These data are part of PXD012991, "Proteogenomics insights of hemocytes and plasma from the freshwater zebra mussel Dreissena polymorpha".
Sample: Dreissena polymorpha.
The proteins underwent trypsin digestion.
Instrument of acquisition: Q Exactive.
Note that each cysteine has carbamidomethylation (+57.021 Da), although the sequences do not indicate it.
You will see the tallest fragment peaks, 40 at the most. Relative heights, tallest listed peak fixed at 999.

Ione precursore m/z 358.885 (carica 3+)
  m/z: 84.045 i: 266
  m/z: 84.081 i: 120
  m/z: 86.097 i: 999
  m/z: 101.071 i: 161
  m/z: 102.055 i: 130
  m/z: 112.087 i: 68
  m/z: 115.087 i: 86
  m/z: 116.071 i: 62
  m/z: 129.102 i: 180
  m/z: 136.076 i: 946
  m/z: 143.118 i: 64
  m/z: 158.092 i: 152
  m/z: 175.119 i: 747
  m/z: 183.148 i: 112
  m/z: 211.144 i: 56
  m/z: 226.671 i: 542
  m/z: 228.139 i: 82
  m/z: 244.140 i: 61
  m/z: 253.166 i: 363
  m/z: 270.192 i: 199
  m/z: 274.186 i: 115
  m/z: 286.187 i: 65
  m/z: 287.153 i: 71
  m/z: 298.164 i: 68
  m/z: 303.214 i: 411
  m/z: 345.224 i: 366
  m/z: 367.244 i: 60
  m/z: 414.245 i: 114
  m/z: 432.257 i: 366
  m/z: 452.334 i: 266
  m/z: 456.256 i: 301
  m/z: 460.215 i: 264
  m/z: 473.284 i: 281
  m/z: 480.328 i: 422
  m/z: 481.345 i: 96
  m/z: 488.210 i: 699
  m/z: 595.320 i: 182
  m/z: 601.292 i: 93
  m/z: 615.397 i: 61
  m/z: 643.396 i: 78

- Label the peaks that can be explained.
  175.119 → y1 +R
303.214 → y2 +K
432.257 → y3 +E
595.320 → y4 +Y
298.164 → y4++
270.192 → b2 +LR
367.244 → b3 +P
480.328 → b4 +L
643.396 → b5 +Y
158.092 → y1-NH3
286.187 → y2-NH3
414.245 → y3-H2O
253.166 → b2-NH3
452.334 → a4
615.397 → a5
183.148 → PL-CO internal
211.144 → PL internal
84.045 → E-H2O immonium
84.081 → K-NH3 immonium
86.097 → L/I immonium
102.055 → E immonium
112.087 → R-NH3 immonium
136.076 → Y immonium

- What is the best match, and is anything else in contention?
  LRPLYEKR 0.99

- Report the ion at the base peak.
  That peak, m/z 86.097, is L/I immonium: the immonium ion of leucine or isoleucine.

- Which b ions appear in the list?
  b2, b3, b4 and b5.

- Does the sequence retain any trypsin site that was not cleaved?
  Cleavage was missed after K7, for a total of 1.

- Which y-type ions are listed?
  y1, y2, y3 and y4.